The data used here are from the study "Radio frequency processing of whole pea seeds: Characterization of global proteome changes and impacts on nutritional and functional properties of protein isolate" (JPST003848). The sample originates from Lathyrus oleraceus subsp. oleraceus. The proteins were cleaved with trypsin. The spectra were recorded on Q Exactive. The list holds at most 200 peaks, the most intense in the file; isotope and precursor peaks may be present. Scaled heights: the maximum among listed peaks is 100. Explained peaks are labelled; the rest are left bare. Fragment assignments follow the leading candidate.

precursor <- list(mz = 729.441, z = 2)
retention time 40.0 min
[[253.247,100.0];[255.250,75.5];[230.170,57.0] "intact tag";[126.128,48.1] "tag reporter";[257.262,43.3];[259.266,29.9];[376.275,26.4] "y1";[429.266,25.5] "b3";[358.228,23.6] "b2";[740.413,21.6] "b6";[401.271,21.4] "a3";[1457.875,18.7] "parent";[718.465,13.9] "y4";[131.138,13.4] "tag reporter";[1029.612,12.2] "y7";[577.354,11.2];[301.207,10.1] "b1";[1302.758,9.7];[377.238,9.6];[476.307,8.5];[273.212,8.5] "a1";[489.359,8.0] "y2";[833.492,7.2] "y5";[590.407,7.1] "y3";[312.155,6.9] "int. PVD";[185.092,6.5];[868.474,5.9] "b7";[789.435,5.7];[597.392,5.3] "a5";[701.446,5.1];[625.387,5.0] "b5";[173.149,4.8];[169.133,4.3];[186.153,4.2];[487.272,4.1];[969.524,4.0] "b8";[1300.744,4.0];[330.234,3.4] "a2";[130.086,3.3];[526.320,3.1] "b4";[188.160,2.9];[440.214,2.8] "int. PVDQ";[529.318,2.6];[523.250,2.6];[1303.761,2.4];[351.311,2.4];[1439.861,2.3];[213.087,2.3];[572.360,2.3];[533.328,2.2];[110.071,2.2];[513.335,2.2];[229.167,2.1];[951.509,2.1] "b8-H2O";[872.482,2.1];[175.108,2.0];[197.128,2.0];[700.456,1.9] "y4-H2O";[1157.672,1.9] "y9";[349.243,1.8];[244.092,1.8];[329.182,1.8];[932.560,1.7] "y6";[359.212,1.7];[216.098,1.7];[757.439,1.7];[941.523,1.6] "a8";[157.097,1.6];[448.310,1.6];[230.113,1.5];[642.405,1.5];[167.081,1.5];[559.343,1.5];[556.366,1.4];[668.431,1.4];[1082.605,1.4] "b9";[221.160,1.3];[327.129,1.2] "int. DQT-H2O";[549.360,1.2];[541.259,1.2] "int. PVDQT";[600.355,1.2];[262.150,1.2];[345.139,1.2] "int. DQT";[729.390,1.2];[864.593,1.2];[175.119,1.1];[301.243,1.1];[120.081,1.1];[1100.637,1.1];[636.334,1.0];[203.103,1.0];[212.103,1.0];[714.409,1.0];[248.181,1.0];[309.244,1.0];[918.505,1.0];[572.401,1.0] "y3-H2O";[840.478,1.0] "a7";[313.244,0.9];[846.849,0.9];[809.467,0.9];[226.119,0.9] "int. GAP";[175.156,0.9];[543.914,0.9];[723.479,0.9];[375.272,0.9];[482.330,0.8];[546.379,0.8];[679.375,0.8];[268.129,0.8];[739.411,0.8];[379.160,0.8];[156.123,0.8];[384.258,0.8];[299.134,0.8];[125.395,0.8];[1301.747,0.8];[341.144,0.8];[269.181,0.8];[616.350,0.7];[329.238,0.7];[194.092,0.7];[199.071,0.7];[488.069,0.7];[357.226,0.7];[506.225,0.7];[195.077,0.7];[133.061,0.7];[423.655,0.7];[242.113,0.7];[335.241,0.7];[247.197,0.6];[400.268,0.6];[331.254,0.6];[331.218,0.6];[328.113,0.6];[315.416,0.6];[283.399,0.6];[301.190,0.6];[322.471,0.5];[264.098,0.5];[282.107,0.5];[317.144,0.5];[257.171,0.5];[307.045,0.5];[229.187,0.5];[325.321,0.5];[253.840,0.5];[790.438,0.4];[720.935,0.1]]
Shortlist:
- [TMT6plex]-AGAPVDQTIK[TMT6plex] - 0.99
Modified residues: a TMT 6/10/11-plex tag on the N-terminus and a TMT 6/10/11-plex tag on K10 | Chemical formula: C59[13C]8H114N14[15N]2O19 | Theoretical neutral mass: 1456.8655 Da | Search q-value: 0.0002 | Taxon: Pisum sativum | Residues the ladder does not order: none